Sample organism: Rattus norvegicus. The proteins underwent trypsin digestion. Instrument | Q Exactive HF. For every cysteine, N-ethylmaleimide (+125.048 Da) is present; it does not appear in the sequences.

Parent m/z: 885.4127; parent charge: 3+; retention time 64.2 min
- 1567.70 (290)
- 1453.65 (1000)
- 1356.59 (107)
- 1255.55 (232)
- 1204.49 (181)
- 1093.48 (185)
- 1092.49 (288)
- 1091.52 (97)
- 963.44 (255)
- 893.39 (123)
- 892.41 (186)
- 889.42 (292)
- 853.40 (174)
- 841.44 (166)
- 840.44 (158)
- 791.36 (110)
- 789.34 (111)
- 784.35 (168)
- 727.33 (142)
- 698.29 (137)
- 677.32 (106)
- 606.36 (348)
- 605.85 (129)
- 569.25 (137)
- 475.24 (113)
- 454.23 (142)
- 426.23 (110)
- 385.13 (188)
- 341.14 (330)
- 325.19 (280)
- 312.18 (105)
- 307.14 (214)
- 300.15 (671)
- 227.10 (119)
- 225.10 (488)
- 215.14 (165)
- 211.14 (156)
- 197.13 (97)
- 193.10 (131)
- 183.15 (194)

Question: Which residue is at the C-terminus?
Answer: Arginine (R)

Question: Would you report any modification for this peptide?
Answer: No, there is none to report.

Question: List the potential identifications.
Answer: AVEIGYEDPINPTYEATNAMYHR (0.99)

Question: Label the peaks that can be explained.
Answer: 312.18 is y2; 475.24 is y3; 677.32 is y5; 791.36 is y6; 892.41 is y7; 963.44 is y8; 1092.49 is y9; 1255.55 is y10; 1356.59 is y11; 1453.65 is y12; 727.33 is y12^2; 1567.70 is y13; 784.35 is y13^2; 889.42 is y15^2; 300.15 is b3; 183.15 is internal PI-CO; 211.14 is internal PI; 325.19 is internal PIN; 426.23 is internal INPT

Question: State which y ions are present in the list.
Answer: y2, y3, y5, y6, y7, y8, y9, y10, y11, y12, y13 and y15.

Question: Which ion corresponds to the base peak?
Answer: m/z 1453.65 represents y12, namely the last 12 residues (PTYEATNAMYHR), charge 1+.